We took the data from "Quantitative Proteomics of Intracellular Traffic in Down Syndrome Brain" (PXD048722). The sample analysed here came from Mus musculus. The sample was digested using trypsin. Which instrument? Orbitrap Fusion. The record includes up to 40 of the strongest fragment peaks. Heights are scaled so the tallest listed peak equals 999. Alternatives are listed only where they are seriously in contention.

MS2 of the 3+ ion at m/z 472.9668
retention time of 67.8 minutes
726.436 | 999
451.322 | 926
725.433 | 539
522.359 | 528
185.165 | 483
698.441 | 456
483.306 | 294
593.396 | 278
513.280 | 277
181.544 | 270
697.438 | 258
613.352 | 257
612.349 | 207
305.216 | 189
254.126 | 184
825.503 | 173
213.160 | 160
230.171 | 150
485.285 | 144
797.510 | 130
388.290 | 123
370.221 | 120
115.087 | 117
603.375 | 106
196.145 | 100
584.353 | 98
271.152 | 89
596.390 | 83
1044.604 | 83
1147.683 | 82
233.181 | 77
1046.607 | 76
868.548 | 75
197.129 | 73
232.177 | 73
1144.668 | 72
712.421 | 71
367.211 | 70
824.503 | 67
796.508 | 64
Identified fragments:
  451.32 y1 +K(tmtpro)
  522.36 y2 +A
  593.40 y3 +A
  213.16 b2 +IV
  483.31 b4 +NR
  596.39 b5 +L
  725.43 b6 +E
  824.50 b7 +V
  185.17 a2
  697.44 a6
  796.51 a7
  370.22 int VNR
  513.28 int NRLE
  305.22 intact tag
Top hit: IVNRLEVAAK(tmtpro)
Posterior probability: 0.99
Modifications: a TMTpro tag on K10
Elemental formula: C57[13C]7H114N16[15N]2O17
Precursor mass error: +0.1 ppm
Explained intensity: 49%
Bonds covered: 7 of 9
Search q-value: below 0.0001
Species: Mus musculus
Measured neutral mass: 1415.879 Da